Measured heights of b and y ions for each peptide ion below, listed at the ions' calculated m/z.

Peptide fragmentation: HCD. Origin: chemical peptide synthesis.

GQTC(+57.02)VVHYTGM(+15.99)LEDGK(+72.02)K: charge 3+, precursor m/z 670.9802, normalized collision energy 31
Mz 147.113 Int 26 y1
Mz 186.087 Int 100 b2
Mz 260.142 Int 1 y4++
Mz 287.135 Int 17 b3
Mz 324.664 Int 1 y5++
Mz 347.229 Int 8 y2
Mz 381.206 Int 4 y6++
Mz 404.250 Int 47 y3
Mz 447.166 Int 1 b4
Mz 454.723 Int 3 y7++
Mz 519.277 Int 38 y4
Mz 533.758 Int 3 y9++
Mz 546.234 Int 1 b5
Mz 615.290 Int 1 y10++
Mz 645.302 Int 5 b6
Mz 648.320 Int 28 y5
Mz 683.819 Int 23 y11++
Mz 733.353 Int 21 y12++
Mz 761.404 Int 28 y6
Mz 782.361 Int 3 b7
Mz 782.887 Int 8 y13++
Mz 908.439 Int 2 y7
Mz 932.914 Int 6 b16++
Mz 945.425 Int 1 b8
Mz 965.461 Int 20 y8
Mz 1046.472 Int 1 b9
Mz 1066.509 Int 25 y9
Mz 1103.494 Int 2 b10
Mz 1229.572 Int 17 y10
Mz 1366.631 Int 12 y11
Mz 1465.699 Int 3 y12
Mz 1564.768 Int 1 y13

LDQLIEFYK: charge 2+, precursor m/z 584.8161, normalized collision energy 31
Mz 147.113 Int 49 y1
Mz 229.118 Int 68 b2
Mz 310.176 Int 49 y2
Mz 350.189 Int 5 y5++
Mz 357.177 Int 88 b3
Mz 457.245 Int 68 y3
Mz 470.261 Int 22 b4
Mz 583.345 Int 4 b5
Mz 586.287 Int 71 y4
Mz 699.371 Int 100 y5
Mz 712.388 Int 1 b6
Mz 812.455 Int 73 y6
Mz 940.514 Int 33 y7
Mz 1022.519 Int 1 b8
Mz 1055.541 Int 61 y8

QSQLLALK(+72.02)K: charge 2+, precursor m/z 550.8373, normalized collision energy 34
Mz 147.113 Int 84 y1
Mz 216.098 Int 21 b2
Mz 344.156 Int 11 b3
Mz 347.229 Int 98 y2
Mz 460.313 Int 54 y3
Mz 531.350 Int 100 y4
Mz 644.434 Int 80 y5
Mz 757.518 Int 52 y6
Mz 972.609 Int 15 y8

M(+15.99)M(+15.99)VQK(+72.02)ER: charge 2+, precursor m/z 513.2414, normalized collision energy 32
Mz 175.119 Int 28 y1
Mz 295.078 Int 36 b2
Mz 304.162 Int 20 y2
Mz 316.672 Int 1 y4++
Mz 361.664 Int 1 b5++
Mz 366.206 Int 5 y5++
Mz 394.146 Int 12 b3
Mz 439.724 Int 9 y6++
Mz 504.278 Int 43 y3
Mz 522.205 Int 2 b4
Mz 632.336 Int 100 y4
Mz 722.321 Int 1 b5
Mz 731.405 Int 99 y5
Mz 878.440 Int 8 y6

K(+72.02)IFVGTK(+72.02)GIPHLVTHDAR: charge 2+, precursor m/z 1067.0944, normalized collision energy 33
Mz 175.119 Int 11 y1
Mz 246.156 Int 37 y2
Mz 314.207 Int 32 b2
Mz 361.183 Int 4 y3
Mz 461.276 Int 31 b3
Mz 498.242 Int 5 y4
Mz 523.281 Int 1 y9++
Mz 560.344 Int 5 b4
Mz 599.290 Int 17 y5
Mz 617.366 Int 1 b5
Mz 698.358 Int 13 y6
Mz 718.413 Int 4 b6
Mz 718.419 Int 4 b12++
Mz 787.426 Int 2 y14++
Mz 811.442 Int 8 y7
Mz 836.960 Int 3 y15++
Mz 910.494 Int 6 y16++
Mz 918.529 Int 1 b7
Mz 948.501 Int 4 y8
Mz 967.036 Int 1 y17++
Mz 975.551 Int 4 b8
Mz 1045.554 Int 100 y9
Mz 1088.635 Int 3 b9
Mz 1158.638 Int 5 y10
Mz 1215.659 Int 30 y11
Mz 1322.747 Int 3 b11
Mz 1415.775 Int 8 y12
Mz 1435.831 Int 2 b12
Mz 1516.823 Int 6 y13
Mz 1534.899 Int 1 b13
Mz 1573.844 Int 33 y14
Mz 1672.913 Int 9 y15
Mz 1819.981 Int 7 y16
Mz 1888.033 Int 1 b16

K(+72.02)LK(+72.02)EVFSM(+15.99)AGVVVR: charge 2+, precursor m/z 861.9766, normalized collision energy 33
Mz 175.119 Int 50 y1
Mz 274.187 Int 11 y2
Mz 314.207 Int 62 b2
Mz 373.256 Int 25 y3
Mz 514.324 Int 100 b3
Mz 529.346 Int 16 y5
Mz 600.383 Int 28 y6
Mz 643.366 Int 35 b4
Mz 705.376 Int 8 y12++
Mz 742.435 Int 13 b5
Mz 747.418 Int 10 y7
Mz 834.450 Int 44 y8
Mz 981.519 Int 100 y9
Mz 1080.587 Int 77 y10
Mz 1209.630 Int 86 y11
Mz 1409.746 Int 64 y12
Mz 1522.830 Int 14 y13

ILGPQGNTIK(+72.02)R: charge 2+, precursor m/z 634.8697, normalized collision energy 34
Mz 175.119 Int 15 y1
Mz 227.175 Int 13 b2
Mz 284.197 Int 5 b3
Mz 375.235 Int 16 y2
Mz 444.749 Int 3 y7++
Mz 488.319 Int 12 y3
Mz 493.275 Int 61 y8++
Mz 509.308 Int 1 b5
Mz 521.786 Int 26 y9++
Mz 578.328 Int 6 y10++
Mz 589.367 Int 17 y4
Mz 703.410 Int 17 y5
Mz 760.431 Int 93 y6
Mz 781.420 Int 1 b8
Mz 888.490 Int 35 y7
Mz 985.543 Int 24 y8
Mz 1042.564 Int 100 y9
Mz 1155.648 Int 9 y10

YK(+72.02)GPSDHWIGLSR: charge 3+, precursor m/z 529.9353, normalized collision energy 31
Mz 175.119 Int 32 y1
Mz 262.151 Int 8 y2
Mz 273.174 Int 3 y5++
Mz 364.187 Int 18 b2
Mz 375.235 Int 2 y3
Mz 421.208 Int 8 b3
Mz 429.193 Int 4 b7++
Mz 432.257 Int 35 y4
Mz 434.743 Int 8 y7++
Mz 492.257 Int 15 y8++
Mz 535.773 Int 2 y9++
Mz 545.341 Int 20 y5
Mz 584.299 Int 26 y10++
Mz 612.810 Int 100 y11++
Mz 712.868 Int 23 y12++
Mz 720.320 Int 1 b6
Mz 731.420 Int 22 y6
Mz 857.379 Int 9 b7
Mz 868.479 Int 9 y7
Mz 983.506 Int 6 y8
Mz 1043.458 Int 1 b8
Mz 1070.538 Int 2 y9
Mz 1167.591 Int 5 y10
Mz 1224.612 Int 1 y11